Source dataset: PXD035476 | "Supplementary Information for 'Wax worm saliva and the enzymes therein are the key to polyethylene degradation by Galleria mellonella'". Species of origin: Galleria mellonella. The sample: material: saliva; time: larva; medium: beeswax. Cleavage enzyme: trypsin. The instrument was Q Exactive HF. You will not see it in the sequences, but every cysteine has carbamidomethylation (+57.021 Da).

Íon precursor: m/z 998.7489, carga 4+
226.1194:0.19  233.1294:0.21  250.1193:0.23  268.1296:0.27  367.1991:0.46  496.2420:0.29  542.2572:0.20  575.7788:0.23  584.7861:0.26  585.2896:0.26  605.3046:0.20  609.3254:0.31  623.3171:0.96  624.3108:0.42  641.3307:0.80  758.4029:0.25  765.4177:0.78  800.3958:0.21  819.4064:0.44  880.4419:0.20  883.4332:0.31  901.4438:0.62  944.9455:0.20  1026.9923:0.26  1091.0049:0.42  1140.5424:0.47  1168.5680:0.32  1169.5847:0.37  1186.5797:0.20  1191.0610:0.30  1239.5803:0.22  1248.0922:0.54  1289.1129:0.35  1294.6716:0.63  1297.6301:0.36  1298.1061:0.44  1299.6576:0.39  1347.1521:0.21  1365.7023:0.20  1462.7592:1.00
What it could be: {"GPQTGTVPYPTSIVVNTVEYCEHPAPGFLDGVIEGYK": 0.99}
Protein: Chymotrypsin-C-like (LOC113512770, A0ABM3MEE9)
Residues: 121-157
Fragment annotation:
y14: 1462.7592
b7-H2O: 623.3171
b7: 641.3307
y7: 765.4177
y12: 1294.6716
b9: 901.4438
y22 2+: 1248.0922
y20 2+: 1140.5424
y3: 367.1991
y19 2+: 1091.0049
b13: 1299.6576
y23 2+: 1297.6301
y23-NH3 2+: 1289.1129
b12-H2O: 1168.5680
b9-H2O: 883.4332
y5: 609.3254
y21 2+: 1191.0610
y4: 496.2420
y22-NH3 2+: 1239.5803
y24 2+: 1347.1521
y17 2+: 944.9455
b6: 542.2572
y13: 1365.7023
y8: 880.4419
b12: 1186.5797
internal-PQ: 226.1194